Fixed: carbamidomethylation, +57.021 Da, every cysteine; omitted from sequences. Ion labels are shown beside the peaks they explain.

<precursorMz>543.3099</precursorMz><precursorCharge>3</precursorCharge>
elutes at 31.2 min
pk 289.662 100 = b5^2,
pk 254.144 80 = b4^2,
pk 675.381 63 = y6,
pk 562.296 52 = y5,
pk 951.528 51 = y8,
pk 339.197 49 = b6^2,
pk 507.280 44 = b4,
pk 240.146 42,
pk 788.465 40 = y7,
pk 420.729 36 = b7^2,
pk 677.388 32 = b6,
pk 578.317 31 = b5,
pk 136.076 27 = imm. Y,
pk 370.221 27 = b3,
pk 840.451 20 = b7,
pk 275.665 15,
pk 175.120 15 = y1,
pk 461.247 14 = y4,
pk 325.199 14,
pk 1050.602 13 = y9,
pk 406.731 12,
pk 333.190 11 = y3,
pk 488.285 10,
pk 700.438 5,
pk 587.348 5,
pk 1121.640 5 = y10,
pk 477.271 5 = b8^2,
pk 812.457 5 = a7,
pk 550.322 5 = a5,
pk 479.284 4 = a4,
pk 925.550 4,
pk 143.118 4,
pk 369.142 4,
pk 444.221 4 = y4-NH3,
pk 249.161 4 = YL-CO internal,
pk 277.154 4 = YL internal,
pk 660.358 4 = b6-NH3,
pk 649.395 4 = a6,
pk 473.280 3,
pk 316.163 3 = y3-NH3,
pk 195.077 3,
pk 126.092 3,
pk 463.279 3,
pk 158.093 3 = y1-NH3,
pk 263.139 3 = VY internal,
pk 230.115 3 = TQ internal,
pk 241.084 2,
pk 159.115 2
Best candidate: RVNHAVYLLTQGTR, probability 99%
Modifications: none
Chemical formula: C71H118N24O20
Calculated monoisotopic mass: 1626.8954 Da
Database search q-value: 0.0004
Neutral mass: 1626.908 Da
Order taken from the database: R1-N3, G12-T13

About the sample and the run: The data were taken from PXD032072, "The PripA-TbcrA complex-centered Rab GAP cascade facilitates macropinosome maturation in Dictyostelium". Sample from Dictyostelium discoideum. The peptides come from proteins digested with trypsin. Setup: Q Exactive, HCD.